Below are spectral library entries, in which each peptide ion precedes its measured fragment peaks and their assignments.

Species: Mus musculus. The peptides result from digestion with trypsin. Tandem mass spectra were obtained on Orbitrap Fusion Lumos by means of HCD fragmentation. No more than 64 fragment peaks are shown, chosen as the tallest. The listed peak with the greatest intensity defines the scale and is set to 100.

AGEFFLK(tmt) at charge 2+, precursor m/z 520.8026
120.081: 52 imm(F)
136.076: 20
159.092: 3
175.119: 3
178.204: 9
187.071: 5 internal GE
195.088: 2
197.129: 5
215.139: 29
225.123: 3
230.114: 2 a3
230.170: 35 intact tag
231.113: 5
233.165: 2
239.114: 6
243.134: 8
248.181: 3
249.123: 3 internal EF-CO
249.160: 2
258.109: 11 b3
267.149: 7
277.119: 6 internal EF
283.144: 10
299.062: 2
301.207: 2
301.690: 11
315.166: 3
322.152: 3
331.254: 3
334.140: 3 internal GEF
356.681: 3
359.213: 5
360.156: 4
375.273: 6
376.276: 100 y1
430.196: 2
433.298: 2
435.235: 4
453.246: 5
475.344: 5
477.325: 3
487.308: 2
488.358: 7
489.360: 74 y2
505.319: 19
561.288: 12
562.376: 5
579.299: 2
600.315: 6
602.372: 44
604.386: 5
629.324: 3
636.429: 31 y3
651.420: 4
652.423: 18
701.364: 3
711.347: 6
729.358: 12
783.497: 8 y4
798.489: 4
799.492: 12
810.415: 3
828.424: 3
843.420: 3
Confidence: 90%